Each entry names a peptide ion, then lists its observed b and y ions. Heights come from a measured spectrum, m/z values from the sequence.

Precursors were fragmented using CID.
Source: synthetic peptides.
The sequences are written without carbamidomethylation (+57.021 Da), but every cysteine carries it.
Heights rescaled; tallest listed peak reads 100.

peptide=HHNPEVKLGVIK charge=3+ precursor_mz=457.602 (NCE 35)
130.602:3% y2^2
147.113:11% y1
195.088:2% b3^2
243.614:4% b4^2
260.197:6% y2
275.125:26% b2
308.135:26% b5^2
329.237:10% y6^2
357.670:11% b6^2
359.265:2% y3
378.771:100% y7^2
389.168:18% b3
416.287:18% y4
421.717:4% b7^2
443.292:3% y8^2
478.259:12% b8^2
486.221:2% b4
491.818:20% y9^2
506.770:4% b9^2
529.371:46% y5
548.840:40% y10^2
556.304:20% b10^2
612.846:44% b11^2
615.263:53% b5
617.369:77% y11^2
657.466:26% y6
714.332:33% b6
756.534:17% y7
842.427:3% b7
885.577:1% y8
982.630:8% y9

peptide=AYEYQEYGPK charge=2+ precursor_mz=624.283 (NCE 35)
235.108:33% b2
244.166:5% y2
301.187:26% y3
361.179:2% y6^2
364.150:33% b3
442.711:3% y7^2
464.250:21% y4
507.232:19% y8^2
527.214:16% b4
588.764:30% y9^2
593.293:52% y5
655.272:11% b5
721.352:50% y6
784.315:14% b6
884.415:100% y7
947.378:16% b7
1004.400:6% b8
1013.457:94% y8
1101.452:4% b9

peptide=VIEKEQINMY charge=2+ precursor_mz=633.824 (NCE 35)
182.081:5% y1
213.160:6% b2
300.174:1% b5^2
313.122:11% y2
342.202:4% b3
420.745:1% b7^2
427.165:18% y3
463.226:6% y7^2
470.297:11% b4
477.766:25% b8^2
527.747:3% y8^2
540.249:13% y4
543.287:100% b9^2
584.289:7% y9^2
599.340:9% b5
668.307:4% y5
727.398:15% b6
797.350:2% y6
840.483:38% b7
925.445:6% y7
954.525:22% b8
1054.487:23% y8
1085.566:18% b9

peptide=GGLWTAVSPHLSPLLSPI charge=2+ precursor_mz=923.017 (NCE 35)
316.187:18% y3
414.214:2% b4
429.271:2% y4
503.759:2% b10^2
515.261:3% b5
537.321:3% y10^2
580.837:2% y11^2
586.298:9% b6
639.408:32% y6
665.890:2% y13^2
685.367:27% b7
708.885:7% b14^2
716.414:5% y14^2
726.440:10% y7
765.427:13% b15^2
772.399:20% b8
808.943:51% b16^2
839.524:3% y8
857.470:19% b17^2
869.452:4% b9
894.506:37% y17^2
976.583:6% y9
1006.510:2% b10
1073.635:43% y10
1119.595:8% b11
1160.667:100% y11
1206.627:35% b12
1259.736:22% y12
1303.679:3% b13
1330.773:10% y13
1416.763:17% b14
1431.821:9% y14
1529.848:65% b15
1616.880:70% b16
1617.900:43% y15

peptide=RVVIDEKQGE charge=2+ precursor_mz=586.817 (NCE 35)
205.082:2% y2
256.177:3% b2
333.140:9% y3
355.245:14% b3
356.703:1% b6^2
420.751:2% b7^2
461.235:12% y4
468.329:24% b4
484.780:56% b8^2
508.767:6% y9^2
513.291:10% b9^2
583.356:7% b5
705.305:8% y6
712.399:34% b6
818.389:3% y7
840.494:100% b7
917.457:2% y8
1016.526:1% y9

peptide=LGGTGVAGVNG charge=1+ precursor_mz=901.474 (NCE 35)
386.203:5% b5
417.209:8% y5
485.272:12% b6
516.278:3% y6
556.309:12% b7
573.299:4% y7
613.330:9% b8
674.347:3% y8
712.399:49% b9
731.368:12% y9
788.390:7% y10
826.442:100% b10

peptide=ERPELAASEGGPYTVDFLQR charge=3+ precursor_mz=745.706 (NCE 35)
256.627:1% b4^2
286.151:4% b2
303.178:13% y2
339.682:2% y5^2
383.204:2% b3
384.206:3% b7^2
389.216:1% y6^2
416.262:17% y3
427.722:7% b8^2
439.740:3% y7^2
492.243:10% b9^2
512.246:10% b4
521.272:11% y8^2
549.265:46% b11^2
563.330:31% y4
569.798:100% y9^2
597.791:5% b12^2
598.309:41% y10^2
625.330:8% b5
626.820:16% y11^2
678.357:76% y5
679.323:63% b13^2
691.341:9% y12^2
696.367:11% b6
729.847:30% b14^2
734.857:17% y13^2
767.405:15% b7
770.376:42% y14^2
777.425:53% y6
779.381:34% b15^2
805.894:5% y15^2
836.894:18% b16^2
854.437:8% b8
862.436:3% y16^2
878.473:32% y7
910.429:9% b17^2
966.971:36% b18^2
975.484:10% y18^2
983.479:20% b9
1031.000:14% b19^2
1040.501:19% b10
1041.536:16% y8
1097.522:49% b11
1138.589:30% y9
1195.611:8% y10
1252.632:12% y11
1357.638:2% b13
1381.675:2% y12
1468.707:1% y13

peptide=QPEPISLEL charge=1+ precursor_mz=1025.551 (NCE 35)
461.261:6% y4
565.298:11% b5
652.330:9% b6
671.397:100% y6
765.414:31% b7
800.440:17% y7
894.457:46% b8
897.493:6% y8

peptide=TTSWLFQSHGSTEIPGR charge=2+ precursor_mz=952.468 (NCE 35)
329.193:62% y3
408.714:2% y8^2
442.277:37% y4
476.214:4% b4
477.244:2% y9^2
520.760:2% y10^2
544.762:3% b9^2
571.320:16% y5
573.272:1% b10^2
589.298:5% b5
616.788:4% b11^2
658.323:17% y12^2
672.367:20% y6
714.865:18% y13^2
731.833:3% b13^2
736.366:4% b6
759.400:18% y7
788.376:4% b14^2
807.905:30% y14^2
816.421:87% y8
836.902:5% b15^2
851.421:37% y15^2
864.425:6% b7
865.413:5% b16^2
901.945:9% y16^2
1040.512:76% y10
1088.516:21% b9
1145.537:12% b10
1168.571:40% y11
1232.569:12% b11
1315.639:70% y12
1333.617:4% b12
1428.723:17% y13
1462.660:38% b13
1575.744:100% b14
1614.802:2% y14
1672.797:1% b15
1701.834:1% y15
1729.818:3% b16

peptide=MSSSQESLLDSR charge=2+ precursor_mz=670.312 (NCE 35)
219.080:7% b2
262.151:63% y2
306.112:3% b3
377.178:71% y3
393.144:5% b4
410.214:3% y7^2
474.243:6% y8^2
490.262:74% y4
517.759:3% y9^2
521.202:16% b5
561.275:29% y10^2
603.346:39% y5
604.791:27% y11^2
650.245:25% b6
690.378:100% y6
737.277:10% b7
819.421:84% y7
850.361:24% b8
947.479:40% y8
963.445:36% b9
1034.511:39% y9
1078.472:54% b10
1121.543:54% y10
1165.504:5% b11
1208.575:16% y11

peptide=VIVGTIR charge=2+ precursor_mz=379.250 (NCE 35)
213.160:39% b2
273.174:2% y5^2
312.228:8% b3
389.251:1% y3
446.272:17% y4
545.341:100% y5
658.425:1% y6

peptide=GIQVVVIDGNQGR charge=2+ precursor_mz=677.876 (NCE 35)
232.140:7% y2
299.171:15% b3
323.649:2% y6^2
360.199:6% y3
380.191:1% y7^2
398.240:27% b4
474.242:28% y4
479.259:3% y9^2
497.308:45% b5
531.263:62% y5
592.823:16% y11^2
596.377:75% b6
646.290:100% y6
649.365:15% y12^2
709.461:63% b7
759.374:71% y7
824.488:34% b8
858.443:80% y8
881.509:15% b9
957.511:35% y9
995.552:7% b10
1056.580:11% y10
1123.611:19% b11
1180.632:6% b12

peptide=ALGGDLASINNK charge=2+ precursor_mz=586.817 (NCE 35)
185.128:13% b2
242.150:4% b3
261.156:8% y2
299.171:4% b4
375.199:47% y3
414.198:28% b5
488.283:24% y4
494.757:26% y10^2
527.282:49% b6
551.299:11% y11^2
575.315:96% y5
598.320:36% b7
646.352:91% y6
685.352:14% b8
759.436:31% y7
798.436:21% b9
874.463:11% y8
912.479:6% b10
931.484:14% y9
988.506:100% y10
1026.521:6% b11